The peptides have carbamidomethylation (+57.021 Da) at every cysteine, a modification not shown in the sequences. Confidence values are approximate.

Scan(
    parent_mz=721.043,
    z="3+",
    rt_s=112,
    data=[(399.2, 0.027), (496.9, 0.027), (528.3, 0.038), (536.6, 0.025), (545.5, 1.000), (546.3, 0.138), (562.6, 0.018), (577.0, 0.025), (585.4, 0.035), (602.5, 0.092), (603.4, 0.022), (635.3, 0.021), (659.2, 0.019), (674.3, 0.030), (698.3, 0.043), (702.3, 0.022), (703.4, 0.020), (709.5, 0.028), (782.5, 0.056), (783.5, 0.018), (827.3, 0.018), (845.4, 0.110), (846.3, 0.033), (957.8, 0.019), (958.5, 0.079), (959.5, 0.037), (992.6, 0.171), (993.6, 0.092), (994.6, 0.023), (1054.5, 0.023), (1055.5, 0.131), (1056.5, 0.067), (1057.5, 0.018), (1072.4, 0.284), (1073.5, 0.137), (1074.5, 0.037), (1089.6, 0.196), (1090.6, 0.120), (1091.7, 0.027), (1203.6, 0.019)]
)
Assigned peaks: 399.2 -> b4+, 496.9 -> y8++, 528.3 -> b5+, 545.5 -> y9++, 602.5 -> y10++, 635.3 -> y5+, 698.3 -> b7-H2O+, 782.5 -> y6+, 783.5 -> y6+ isotope, 845.4 -> b8+, 846.3 -> b8+ isotope, 958.5 -> b9+, 959.5 -> b9+ isotope, 992.6 -> y8+, 993.6 -> y8+ isotope, 1054.5 -> b10-H2O+, 1055.5 -> b10-NH3+, 1056.5 -> b10-NH3+ isotope, 1072.4 -> b10+, 1073.5 -> b10+ isotope, 1089.6 -> y9+, 1090.6 -> y9+ isotope, 1203.6 -> y10+
Peptide: LGVEEGMELNPPIFDLFLK, firm, 99%
Mods: none; Chemical formula: C101H157N21O29S; Calculated monoisotopic mass: 2160.1177 Da; Bond coverage: 8 of 18; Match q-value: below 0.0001; Residues the ladder does not order: L1-E4, G6-E8, P12-I13, D15-K19

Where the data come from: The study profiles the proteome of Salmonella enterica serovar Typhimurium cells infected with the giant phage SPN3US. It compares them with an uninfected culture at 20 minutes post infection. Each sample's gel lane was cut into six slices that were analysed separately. Protein digestion was performed with trypsin. Spectra from LTQ Orbitrap Velos. Expect fragment mass errors of up to 0.5 m/z.